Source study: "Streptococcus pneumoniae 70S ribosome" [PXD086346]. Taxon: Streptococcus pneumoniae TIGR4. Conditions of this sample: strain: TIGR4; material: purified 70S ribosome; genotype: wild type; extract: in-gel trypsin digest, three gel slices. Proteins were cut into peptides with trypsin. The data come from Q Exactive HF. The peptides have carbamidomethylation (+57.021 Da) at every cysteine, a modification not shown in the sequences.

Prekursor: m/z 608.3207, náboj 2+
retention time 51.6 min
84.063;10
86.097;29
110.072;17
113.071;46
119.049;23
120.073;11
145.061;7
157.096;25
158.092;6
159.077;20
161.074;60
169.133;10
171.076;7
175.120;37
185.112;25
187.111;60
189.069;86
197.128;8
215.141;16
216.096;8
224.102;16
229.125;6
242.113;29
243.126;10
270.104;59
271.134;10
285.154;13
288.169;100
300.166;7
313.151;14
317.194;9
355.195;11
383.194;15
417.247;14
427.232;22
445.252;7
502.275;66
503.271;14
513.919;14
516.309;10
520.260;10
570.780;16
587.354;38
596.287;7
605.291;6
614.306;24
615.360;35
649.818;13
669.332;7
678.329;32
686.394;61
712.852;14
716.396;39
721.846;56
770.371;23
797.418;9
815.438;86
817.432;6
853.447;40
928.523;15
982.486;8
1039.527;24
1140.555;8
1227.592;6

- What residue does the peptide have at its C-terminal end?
  Arginine (R)

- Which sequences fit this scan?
  DATIEALGQAAR (confidence 99%)

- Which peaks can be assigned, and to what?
  175.120 y1 +R
317.194 y3 +AA
445.252 y4 +Q
502.275 y5 +G
615.360 y6 +L
686.394 y7 +A
815.438 y8 +E
928.523 y9 +I
158.092 y1-NH3
300.166 y3-NH3
383.194 b4-H2O
159.077 a2
86.097 immonium L/I

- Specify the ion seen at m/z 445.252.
  m/z 445.252 is assigned as y4, that is, the last 4 residues (QAAR), charge 1+.

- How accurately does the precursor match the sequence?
  Compared with the calculated m/z (608.3200), the error amounts to +1.1 ppm.

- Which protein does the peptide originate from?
  Chaperonin GroEL (groEL, P0A335), residues 309 to 320.

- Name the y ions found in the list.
  y1, y3, y4, y5, y6, y7, y8 and y9.